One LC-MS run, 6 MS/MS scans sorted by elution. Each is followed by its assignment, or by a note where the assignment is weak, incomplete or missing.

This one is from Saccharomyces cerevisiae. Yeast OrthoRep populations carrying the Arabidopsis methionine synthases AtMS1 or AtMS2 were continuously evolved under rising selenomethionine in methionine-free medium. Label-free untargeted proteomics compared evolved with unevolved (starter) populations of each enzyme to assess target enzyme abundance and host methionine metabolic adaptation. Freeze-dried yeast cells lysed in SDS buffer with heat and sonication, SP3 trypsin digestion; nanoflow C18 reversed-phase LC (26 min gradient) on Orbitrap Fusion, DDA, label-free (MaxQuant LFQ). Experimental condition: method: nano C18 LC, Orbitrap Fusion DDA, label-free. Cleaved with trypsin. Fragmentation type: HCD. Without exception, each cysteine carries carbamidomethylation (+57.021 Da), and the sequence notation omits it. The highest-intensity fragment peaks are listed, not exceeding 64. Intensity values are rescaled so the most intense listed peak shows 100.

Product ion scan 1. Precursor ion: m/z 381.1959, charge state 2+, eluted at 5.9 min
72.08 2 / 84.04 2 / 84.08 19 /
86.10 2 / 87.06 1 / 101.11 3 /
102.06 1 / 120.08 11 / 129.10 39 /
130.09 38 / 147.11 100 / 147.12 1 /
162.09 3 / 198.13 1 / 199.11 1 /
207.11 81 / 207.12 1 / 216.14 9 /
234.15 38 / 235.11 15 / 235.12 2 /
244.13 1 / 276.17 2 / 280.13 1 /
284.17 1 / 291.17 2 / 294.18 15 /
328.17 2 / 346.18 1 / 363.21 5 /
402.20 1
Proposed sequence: ENVQSGK, moderate
Peak labels:
72.08 2 [V immonium] / 84.04 2 [E-18 immonium] / 84.08 19 [K-17 immonium] /
86.10 2 [n/a] / 87.06 1 [N immonium] / 101.11 3 [K immonium] /
102.06 1 [a1] / 120.08 11 [n/a] / 129.10 39 [y1-18] /
130.09 38 [y1-17] / 147.11 100 [y1] / 147.12 1 [n/a] /
162.09 3 [n/a] / 198.13 1 [n/a] / 199.11 1 [n/a] /
207.11 81 [n/a] / 207.12 1 [n/a] / 216.14 9 [n/a] /
234.15 38 [n/a] / 235.11 15 [n/a] / 235.12 2 [n/a] /
244.13 1 [n/a] / 276.17 2 [n/a] / 280.13 1 [n/a] /
284.17 1 [n/a] / 291.17 2 [y3] / 294.18 15 [n/a] /
328.17 2 [n/a] / 346.18 1 [n/a] / 363.21 5 [n/a] /
402.20 1 [y4-17]

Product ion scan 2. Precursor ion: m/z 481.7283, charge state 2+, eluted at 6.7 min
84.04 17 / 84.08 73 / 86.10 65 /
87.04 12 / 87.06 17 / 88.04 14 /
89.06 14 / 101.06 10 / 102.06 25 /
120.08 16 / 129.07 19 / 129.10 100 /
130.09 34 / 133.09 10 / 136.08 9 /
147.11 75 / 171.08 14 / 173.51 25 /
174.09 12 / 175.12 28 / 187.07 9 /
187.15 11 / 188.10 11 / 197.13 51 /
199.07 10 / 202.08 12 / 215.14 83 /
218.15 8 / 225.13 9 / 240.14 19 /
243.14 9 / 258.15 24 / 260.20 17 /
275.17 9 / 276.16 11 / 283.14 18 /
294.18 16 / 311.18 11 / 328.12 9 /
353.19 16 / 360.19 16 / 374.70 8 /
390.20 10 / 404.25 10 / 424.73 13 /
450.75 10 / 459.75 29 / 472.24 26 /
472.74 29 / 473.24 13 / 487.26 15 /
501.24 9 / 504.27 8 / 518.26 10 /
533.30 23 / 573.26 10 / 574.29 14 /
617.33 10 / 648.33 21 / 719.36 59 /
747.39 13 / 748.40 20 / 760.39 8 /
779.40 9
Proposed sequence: ESEVQDQK, high
Modifications: none
Elemental formula: C38H63N11O18
Mass error: +7.1 ppm
Bond coverage: 5 of 7
Peak labels:
84.04 17 [E-18 immonium] / 84.08 73 [K-17 immonium] / 86.10 65 [n/a] /
87.04 12 [n/a] / 87.06 17 [n/a] / 88.04 14 [D immonium] /
89.06 14 [n/a] / 101.06 10 [n/a] / 102.06 25 [a1] /
120.08 16 [n/a] / 129.07 19 [n/a] / 129.10 100 [y1-18] /
130.09 34 [y1-17] / 133.09 10 [n/a] / 136.08 9 [n/a] /
147.11 75 [y1] / 171.08 14 [n/a] / 173.51 25 [n/a] /
174.09 12 [n/a] / 175.12 28 [n/a] / 187.07 9 [n/a] /
187.15 11 [n/a] / 188.10 11 [n/a] / 197.13 51 [n/a] /
199.07 10 [b2-18] / 202.08 12 [n/a] / 215.14 83 [n/a] /
218.15 8 [n/a] / 225.13 9 [n/a] / 240.14 19 [n/a] /
243.14 9 [n/a] / 258.15 24 [y2-17] / 260.20 17 [n/a] /
275.17 9 [y2] / 276.16 11 [n/a] / 283.14 18 [n/a] /
294.18 16 [n/a] / 311.18 11 [n/a] / 328.12 9 [b3-18] /
353.19 16 [n/a] / 360.19 16 [n/a] / 374.70 8 [n/a] /
390.20 10 [y3] / 404.25 10 [n/a] / 424.73 13 [n/a] /
450.75 10 [n/a] / 459.75 29 [n/a] / 472.24 26 [n/a] /
472.74 29 [n/a] / 473.24 13 [n/a] / 487.26 15 [n/a] /
501.24 9 [y4-17] / 504.27 8 [n/a] / 518.26 10 [y4] /
533.30 23 [n/a] / 573.26 10 [b5] / 574.29 14 [n/a] /
617.33 10 [y5] / 648.33 21 [n/a] / 719.36 59 [n/a] /
747.39 13 [n/a] / 748.40 20 [n/a] / 760.39 8 [n/a] /
779.40 9 [n/a]

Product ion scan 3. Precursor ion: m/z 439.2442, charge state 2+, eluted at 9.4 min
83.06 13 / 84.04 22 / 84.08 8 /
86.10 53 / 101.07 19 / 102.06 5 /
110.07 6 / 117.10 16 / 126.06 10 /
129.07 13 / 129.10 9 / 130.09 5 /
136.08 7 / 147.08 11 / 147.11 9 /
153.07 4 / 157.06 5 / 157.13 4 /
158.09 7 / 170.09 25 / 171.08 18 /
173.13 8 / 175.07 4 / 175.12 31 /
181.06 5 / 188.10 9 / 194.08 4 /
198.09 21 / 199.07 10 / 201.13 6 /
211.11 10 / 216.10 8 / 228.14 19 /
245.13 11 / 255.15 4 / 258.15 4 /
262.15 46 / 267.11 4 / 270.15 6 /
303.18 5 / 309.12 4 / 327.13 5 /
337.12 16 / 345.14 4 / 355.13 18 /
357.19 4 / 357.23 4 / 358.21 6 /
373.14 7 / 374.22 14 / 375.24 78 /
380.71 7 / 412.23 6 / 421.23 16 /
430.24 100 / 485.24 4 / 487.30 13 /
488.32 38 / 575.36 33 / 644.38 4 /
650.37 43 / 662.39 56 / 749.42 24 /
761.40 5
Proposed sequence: QSSSLLSR, very high
Modifications: none
Elemental formula: C35H64N12O14
Mass error: +8.4 ppm
Bond coverage: 7 of 7
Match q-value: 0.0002
Peak labels:
83.06 13 [n/a] / 84.04 22 [Q-17 immonium] / 84.08 8 [n/a] /
86.10 53 [L/I immonium] / 101.07 19 [a1] / 102.06 5 [n/a] /
110.07 6 [n/a] / 117.10 16 [n/a] / 126.06 10 [n/a] /
129.07 13 [n/a] / 129.10 9 [n/a] / 130.09 5 [n/a] /
136.08 7 [n/a] / 147.08 11 [internal-SS-28] / 147.11 9 [n/a] /
153.07 4 [n/a] / 157.06 5 [internal-SS-18] / 157.13 4 [n/a] /
158.09 7 [y1-17] / 170.09 25 [n/a] / 171.08 18 [n/a] /
173.13 8 [internal-SL-28] / 175.07 4 [internal-SS] / 175.12 31 [y1] /
181.06 5 [n/a] / 188.10 9 [a2] / 194.08 4 [n/a] /
198.09 21 [b2-18] / 199.07 10 [b2-17] / 201.13 6 [internal-SL] /
211.11 10 [n/a] / 216.10 8 [b2] / 228.14 19 [n/a] /
245.13 11 [y2-17] / 255.15 4 [n/a] / 258.15 4 [n/a] /
262.15 46 [y2] / 267.11 4 [n/a] / 270.15 6 [n/a] /
303.18 5 [n/a] / 309.12 4 [n/a] / 327.13 5 [n/a] /
337.12 16 [n/a] / 345.14 4 [n/a] / 355.13 18 [n/a] /
357.19 4 [n/a] / 357.23 4 [y3-18] / 358.21 6 [y3-17] /
373.14 7 [b4-17] / 374.22 14 [n/a] / 375.24 78 [y3] /
380.71 7 [n/a] / 412.23 6 [n/a] / 421.23 16 [n/a] /
430.24 100 [prec-18^2] / 485.24 4 [b5-18] / 487.30 13 [n/a] /
488.32 38 [y4] / 575.36 33 [y5] / 644.38 4 [y6-18] /
650.37 43 [n/a] / 662.39 56 [y6] / 749.42 24 [y7] /
761.40 5 [n/a]

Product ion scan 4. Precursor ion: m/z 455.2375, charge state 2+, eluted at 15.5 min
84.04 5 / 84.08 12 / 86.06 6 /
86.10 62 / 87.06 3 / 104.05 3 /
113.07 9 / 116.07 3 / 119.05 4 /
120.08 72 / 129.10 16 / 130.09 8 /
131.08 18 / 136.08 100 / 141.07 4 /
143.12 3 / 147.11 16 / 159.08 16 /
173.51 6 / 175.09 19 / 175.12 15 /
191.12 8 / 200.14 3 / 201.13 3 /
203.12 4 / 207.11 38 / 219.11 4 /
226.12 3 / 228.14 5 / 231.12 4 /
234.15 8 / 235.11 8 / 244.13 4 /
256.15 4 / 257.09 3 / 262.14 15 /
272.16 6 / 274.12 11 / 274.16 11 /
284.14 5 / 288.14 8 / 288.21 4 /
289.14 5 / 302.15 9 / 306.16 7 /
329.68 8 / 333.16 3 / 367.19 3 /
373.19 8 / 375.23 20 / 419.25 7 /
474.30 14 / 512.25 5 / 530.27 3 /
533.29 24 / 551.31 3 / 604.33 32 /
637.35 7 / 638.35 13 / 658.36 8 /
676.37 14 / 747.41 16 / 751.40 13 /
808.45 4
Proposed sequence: GTFANIMR, very high
Modifications: none
Elemental formula: C39H64N12O11S
Mass error: +7.3 ppm
Bond coverage: 6 of 7
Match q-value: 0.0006
Peak labels:
84.04 5 [n/a] / 84.08 12 [n/a] / 86.06 6 [n/a] /
86.10 62 [L/I immonium] / 87.06 3 [N immonium] / 104.05 3 [M immonium] /
113.07 9 [n/a] / 116.07 3 [n/a] / 119.05 4 [n/a] /
120.08 72 [F immonium] / 129.10 16 [n/a] / 130.09 8 [n/a] /
131.08 18 [a2] / 136.08 100 [n/a] / 141.07 4 [b2-18] /
143.12 3 [n/a] / 147.11 16 [n/a] / 159.08 16 [b2] /
173.51 6 [n/a] / 175.09 19 [n/a] / 175.12 15 [y1] /
191.12 8 [n/a] / 200.14 3 [n/a] / 201.13 3 [n/a] /
203.12 4 [n/a] / 207.11 38 [n/a] / 219.11 4 [n/a] /
226.12 3 [n/a] / 228.14 5 [n/a] / 231.12 4 [n/a] /
234.15 8 [n/a] / 235.11 8 [n/a] / 244.13 4 [n/a] /
256.15 4 [n/a] / 257.09 3 [n/a] / 262.14 15 [n/a] /
272.16 6 [n/a] / 274.12 11 [n/a] / 274.16 11 [n/a] /
284.14 5 [n/a] / 288.14 8 [b3-18] / 288.21 4 [n/a] /
289.14 5 [y2-17] / 302.15 9 [n/a] / 306.16 7 [y2] /
329.68 8 [n/a] / 333.16 3 [internal-FAN] / 367.19 3 [n/a] /
373.19 8 [n/a] / 375.23 20 [n/a] / 419.25 7 [y3] /
474.30 14 [n/a] / 512.25 5 [n/a] / 530.27 3 [n/a] /
533.29 24 [y4] / 551.31 3 [n/a] / 604.33 32 [y5] /
637.35 7 [n/a] / 638.35 13 [n/a] / 658.36 8 [n/a] /
676.37 14 [n/a] / 747.41 16 [n/a] / 751.40 13 [y6] /
808.45 4 [n/a]

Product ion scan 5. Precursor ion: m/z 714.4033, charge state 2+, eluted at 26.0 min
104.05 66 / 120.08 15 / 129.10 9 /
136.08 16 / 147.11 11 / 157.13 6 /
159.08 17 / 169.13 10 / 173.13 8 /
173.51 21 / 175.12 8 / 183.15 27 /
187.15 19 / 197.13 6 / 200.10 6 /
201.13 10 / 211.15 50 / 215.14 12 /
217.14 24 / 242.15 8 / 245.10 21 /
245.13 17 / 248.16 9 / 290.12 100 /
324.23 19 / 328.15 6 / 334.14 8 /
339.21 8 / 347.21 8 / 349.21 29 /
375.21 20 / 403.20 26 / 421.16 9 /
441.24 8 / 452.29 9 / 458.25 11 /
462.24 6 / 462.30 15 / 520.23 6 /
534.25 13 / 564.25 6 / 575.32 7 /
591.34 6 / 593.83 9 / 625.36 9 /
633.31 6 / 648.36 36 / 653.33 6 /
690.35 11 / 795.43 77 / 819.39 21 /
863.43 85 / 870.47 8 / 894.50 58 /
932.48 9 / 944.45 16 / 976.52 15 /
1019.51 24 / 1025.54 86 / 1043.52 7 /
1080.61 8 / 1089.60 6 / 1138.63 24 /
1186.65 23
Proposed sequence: GALPIIPEFVESR, high
Modifications: none
Elemental formula: C66H106N16O19
Mass error: +7.0 ppm
Bond coverage: 5 of 12
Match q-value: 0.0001
Peak labels:
104.05 66 [n/a] / 120.08 15 [F immonium] / 129.10 9 [n/a] /
136.08 16 [n/a] / 147.11 11 [n/a] / 157.13 6 [n/a] /
159.08 17 [n/a] / 169.13 10 [n/a] / 173.13 8 [n/a] /
173.51 21 [n/a] / 175.12 8 [y1] / 183.15 27 [n/a] /
187.15 19 [n/a] / 197.13 6 [n/a] / 200.10 6 [n/a] /
201.13 10 [n/a] / 211.15 50 [n/a] / 215.14 12 [n/a] /
217.14 24 [n/a] / 242.15 8 [b3] / 245.10 21 [n/a] /
245.13 17 [n/a] / 248.16 9 [n/a] / 290.12 100 [n/a] /
324.23 19 [n/a] / 328.15 6 [n/a] / 334.14 8 [n/a] /
339.21 8 [b4] / 347.21 8 [n/a] / 349.21 29 [n/a] /
375.21 20 [n/a] / 403.20 26 [n/a] / 421.16 9 [n/a] /
441.24 8 [n/a] / 452.29 9 [b5] / 458.25 11 [n/a] /
462.24 6 [n/a] / 462.30 15 [n/a] / 520.23 6 [n/a] /
534.25 13 [n/a] / 564.25 6 [n/a] / 575.32 7 [n/a] /
591.34 6 [n/a] / 593.83 9 [y10^2] / 625.36 9 [n/a] /
633.31 6 [n/a] / 648.36 36 [n/a] / 653.33 6 [n/a] /
690.35 11 [n/a] / 795.43 77 [n/a] / 819.39 21 [n/a] /
863.43 85 [y7] / 870.47 8 [n/a] / 894.50 58 [n/a] /
932.48 9 [n/a] / 944.45 16 [n/a] / 976.52 15 [y8] /
1019.51 24 [n/a] / 1025.54 86 [n/a] / 1043.52 7 [n/a] /
1080.61 8 [n/a] / 1089.60 6 [y9] / 1138.63 24 [n/a] /
1186.65 23 [y10]

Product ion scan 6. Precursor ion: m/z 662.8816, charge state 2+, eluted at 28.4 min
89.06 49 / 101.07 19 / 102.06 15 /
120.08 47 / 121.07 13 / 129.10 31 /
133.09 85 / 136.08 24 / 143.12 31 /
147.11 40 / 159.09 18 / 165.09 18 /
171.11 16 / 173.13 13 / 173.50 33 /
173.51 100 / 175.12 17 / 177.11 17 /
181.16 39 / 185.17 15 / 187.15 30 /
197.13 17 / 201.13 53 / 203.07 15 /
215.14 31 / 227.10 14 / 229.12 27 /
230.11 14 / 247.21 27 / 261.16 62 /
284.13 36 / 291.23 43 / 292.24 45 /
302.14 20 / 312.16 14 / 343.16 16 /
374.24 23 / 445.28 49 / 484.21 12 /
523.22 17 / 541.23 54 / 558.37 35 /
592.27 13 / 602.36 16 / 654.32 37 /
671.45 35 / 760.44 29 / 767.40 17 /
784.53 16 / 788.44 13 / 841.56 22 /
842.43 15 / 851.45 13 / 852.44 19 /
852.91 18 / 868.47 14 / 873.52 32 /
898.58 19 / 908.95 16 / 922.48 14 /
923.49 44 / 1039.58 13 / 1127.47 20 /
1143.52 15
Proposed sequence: [Gln->pyro-Glu]-QLSDGGLLIAIGGK, very high
Modifications: cyclisation to pyroglutamate on the N-terminus
Elemental formula: C59H101N15O19
Mass error: +6.7 ppm
Bond coverage: 10 of 13
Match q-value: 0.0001
Peak labels:
89.06 49 [n/a] / 101.07 19 [Q immonium] / 102.06 15 [n/a] /
120.08 47 [n/a] / 121.07 13 [n/a] / 129.10 31 [y1-18] /
133.09 85 [n/a] / 136.08 24 [n/a] / 143.12 31 [n/a] /
147.11 40 [y1] / 159.09 18 [n/a] / 165.09 18 [n/a] /
171.11 16 [n/a] / 173.13 13 [n/a] / 173.50 33 [n/a] /
173.51 100 [n/a] / 175.12 17 [n/a] / 177.11 17 [n/a] /
181.16 39 [n/a] / 185.17 15 [n/a] / 187.15 30 [n/a] /
197.13 17 [a2] / 201.13 53 [n/a] / 203.07 15 [n/a] /
215.14 31 [n/a] / 227.10 14 [n/a] / 229.12 27 [n/a] /
230.11 14 [n/a] / 247.21 27 [n/a] / 261.16 62 [y3] /
284.13 36 [n/a] / 291.23 43 [n/a] / 292.24 45 [n/a] /
302.14 20 [n/a] / 312.16 14 [b3] / 343.16 16 [internal-DGGL] /
374.24 23 [y4] / 445.28 49 [y5] / 484.21 12 [b5] /
523.22 17 [b6-18] / 541.23 54 [b6] / 558.37 35 [y6] /
592.27 13 [n/a] / 602.36 16 [n/a] / 654.32 37 [b7] /
671.45 35 [y7] / 760.44 29 [n/a] / 767.40 17 [b8] /
784.53 16 [y8] / 788.44 13 [n/a] / 841.56 22 [y9] /
842.43 15 [n/a] / 851.45 13 [n/a] / 852.44 19 [n/a] /
852.91 18 [n/a] / 868.47 14 [n/a] / 873.52 32 [n/a] /
898.58 19 [y10] / 908.95 16 [n/a] / 922.48 14 [n/a] /
923.49 44 [n/a] / 1039.58 13 [n/a] / 1127.47 20 [n/a] /
1143.52 15 [n/a]